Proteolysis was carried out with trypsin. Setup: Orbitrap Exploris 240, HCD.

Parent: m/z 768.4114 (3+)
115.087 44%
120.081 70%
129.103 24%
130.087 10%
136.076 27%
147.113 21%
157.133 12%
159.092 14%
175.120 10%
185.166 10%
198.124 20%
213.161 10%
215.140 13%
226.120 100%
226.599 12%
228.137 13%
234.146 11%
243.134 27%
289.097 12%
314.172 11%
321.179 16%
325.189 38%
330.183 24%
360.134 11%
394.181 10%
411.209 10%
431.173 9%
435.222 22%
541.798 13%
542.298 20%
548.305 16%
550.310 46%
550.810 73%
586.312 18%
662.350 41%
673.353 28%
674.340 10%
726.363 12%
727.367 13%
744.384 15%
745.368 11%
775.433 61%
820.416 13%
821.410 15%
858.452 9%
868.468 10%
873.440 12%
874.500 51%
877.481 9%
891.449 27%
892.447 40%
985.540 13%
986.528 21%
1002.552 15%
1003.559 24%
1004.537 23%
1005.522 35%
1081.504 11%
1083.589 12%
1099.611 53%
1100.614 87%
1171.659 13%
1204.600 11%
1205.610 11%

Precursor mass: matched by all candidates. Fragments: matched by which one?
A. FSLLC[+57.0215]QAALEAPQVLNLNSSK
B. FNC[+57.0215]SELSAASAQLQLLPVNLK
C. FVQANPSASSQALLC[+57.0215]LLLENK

Best fit: A
Ion types: b and y; matched: 15 for A, 1 for B and 2 for C.

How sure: very high, 99%
Fragment ions:
- y1 +K, 147.113
- y2 +S, 234.146
- y3 +S, 321.179
- y4 +N, 435.222
- y5 +L, 548.305
- y6 +N, 662.350
- y7 +L, 775.433
- y8 +V, 874.500
- y9 +Q, 1002.552
- y10 +P, 1099.611
- y10^2, 550.310
- b7, 820.416
- b8 +A, 891.449
- b9 +L, 1004.537
- b11 +EA, 1204.600
- y1-H2O, 129.103
- y1-NH3, 130.087
- y9-NH3, 985.540
- y10-NH3^2, 541.798
- b3-H2O, 330.183
- b8-H2O, 873.440
- b9-H2O, 986.528
- int. ALE, 314.172
- int. PQV, 325.189
- int. C[+57.0215]QA, 360.134
- int. C[+57.0215]QAA, 431.173
- Imm-F, 120.081
- b11 isotope, 1205.610